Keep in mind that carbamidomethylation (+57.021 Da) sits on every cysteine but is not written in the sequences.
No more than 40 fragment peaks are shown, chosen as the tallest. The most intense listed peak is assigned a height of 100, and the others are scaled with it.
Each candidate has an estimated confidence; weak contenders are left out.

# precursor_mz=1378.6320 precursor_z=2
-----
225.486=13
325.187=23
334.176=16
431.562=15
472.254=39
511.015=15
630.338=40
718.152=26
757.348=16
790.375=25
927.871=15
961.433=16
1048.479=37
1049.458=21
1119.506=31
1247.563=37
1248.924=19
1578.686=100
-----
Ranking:
* GVSVFVSSGDDGAPSFGAASGNCPIDGTK	0.60
Neutral mass: 2755.249 Da
Assigned peaks:
630.338,y6
472.254,b5-18
1247.563,y13
1048.479,y10
1119.506,y11
790.375,y7
325.187,b4-18
334.176,int. SVF
961.433,y9

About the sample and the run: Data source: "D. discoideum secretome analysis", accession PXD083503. This one is from Dictyostelium discoideum. Enzyme used for proteolysis: trypsin. Spectrometer: Q Exactive.